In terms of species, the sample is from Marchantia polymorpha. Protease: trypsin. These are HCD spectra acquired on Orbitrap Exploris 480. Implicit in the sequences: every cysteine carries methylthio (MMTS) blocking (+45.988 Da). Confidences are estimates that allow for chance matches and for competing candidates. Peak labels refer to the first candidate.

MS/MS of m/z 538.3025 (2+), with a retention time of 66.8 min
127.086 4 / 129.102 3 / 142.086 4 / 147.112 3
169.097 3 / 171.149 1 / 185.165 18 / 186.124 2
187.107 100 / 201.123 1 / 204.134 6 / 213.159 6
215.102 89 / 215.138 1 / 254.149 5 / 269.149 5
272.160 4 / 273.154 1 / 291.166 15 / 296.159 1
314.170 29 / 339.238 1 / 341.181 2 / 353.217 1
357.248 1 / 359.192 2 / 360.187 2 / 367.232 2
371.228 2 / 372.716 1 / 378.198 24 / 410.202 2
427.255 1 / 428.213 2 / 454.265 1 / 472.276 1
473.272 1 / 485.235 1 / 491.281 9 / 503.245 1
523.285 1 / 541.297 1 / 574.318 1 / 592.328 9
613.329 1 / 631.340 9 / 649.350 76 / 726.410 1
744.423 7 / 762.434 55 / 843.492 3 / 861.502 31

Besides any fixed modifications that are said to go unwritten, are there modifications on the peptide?
No, nothing to report.

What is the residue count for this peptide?
The peptide has 11 residues.

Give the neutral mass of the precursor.
The value is 1074.590 Da, the product of (m/z − 1.00728) and 2.

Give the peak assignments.
y_1 147.112 | y_2 204.134 | y_3 291.166 | y_4 378.198 | y_5 491.281 | y_6 592.328 | y_7 649.350 | y_8 762.434 | y_9 861.502 | b_2 215.102 | b_3 314.170 | b_4 427.255 | y_1-H2O 129.102 | y_2-H2O 186.124 | y_3-H2O 273.154 | y_4-H2O 360.187 | y_5-H2O 473.272 | y_6-H2O 574.318 | y_7-H2O 631.340 | y_8-H2O 744.423 | y_8-H2O++ 372.716 | y_9-H2O 843.492 | y_10-NH3++ 472.276 | b_3-H2O 296.159 | a_2 187.107 | internal-VL-CO 185.165 | internal-LS 201.123 | internal-VL 213.159 | internal-TL 215.138 | internal-LGT-H2O 254.149 | internal-LGT 272.160 | internal-GTLS 359.192 | internal-VLGT 371.228

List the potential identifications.
* DVVLGTLSSGK	0.99

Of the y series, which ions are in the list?
y1, y2, y3, y4, y5, y6, y7, y8 and y9.